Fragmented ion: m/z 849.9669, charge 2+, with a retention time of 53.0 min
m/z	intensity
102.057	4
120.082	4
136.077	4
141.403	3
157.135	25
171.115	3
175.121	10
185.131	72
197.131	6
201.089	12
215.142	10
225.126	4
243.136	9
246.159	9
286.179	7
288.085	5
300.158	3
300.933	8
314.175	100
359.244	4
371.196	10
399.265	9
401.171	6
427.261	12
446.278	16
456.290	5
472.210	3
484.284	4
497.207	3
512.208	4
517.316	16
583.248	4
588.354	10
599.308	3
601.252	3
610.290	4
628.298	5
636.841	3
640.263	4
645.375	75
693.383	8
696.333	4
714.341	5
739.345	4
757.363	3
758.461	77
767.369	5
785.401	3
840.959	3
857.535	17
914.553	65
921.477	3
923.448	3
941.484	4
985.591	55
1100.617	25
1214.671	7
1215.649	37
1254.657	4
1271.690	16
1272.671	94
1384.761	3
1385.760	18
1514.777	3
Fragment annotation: 175.12: y1, 246.16: y2, 359.24: y3, 446.28: y4, 517.32: y5, 588.35: y6, 645.38: y7, 758.46: y8, 857.54: y9, 914.55: y10, 985.59: y11, 1100.62: y12, 1215.65: y13, 1272.67: y14, 636.84: y14(2+), 1385.76: y15, 693.38: y15(2+), 185.13: b2, 314.18: b3, 427.26: b4, 484.28: b5, 599.31: b6, 714.34: b7, 1254.66: y14-H2O, 696.33: b7-H2O, 767.37: b8-H2O, 157.14: a2, 286.18: a3, 399.27: a4, 456.29: a5, 840.96: parent-H2O(2+), 171.12: int. LG, 201.09: int. AE, 215.14: int. EL-CO, 225.13: int. EL-H2O, 243.14: int. EL, 288.09: int. GN(+0.98)D, 300.16: int. ELG, 371.20: int. AELG, 401.17: int. LGN(+0.98)D, 102.06: E immonium
Sequences that fit:
  LAELGN(+0.98)DAGVIGAASLAR (near certain, 99%)
Modifications: deamidation on N6
Theoretical neutral mass: 1697.8948 Da
Precursor mass error: +14.4 ppm
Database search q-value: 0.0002

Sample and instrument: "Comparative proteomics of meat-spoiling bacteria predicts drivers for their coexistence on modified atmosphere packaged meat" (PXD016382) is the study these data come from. Proteins were proteolysed with trypsin. Instrument and fragmentation method: Q Exactive HF-X, HCD.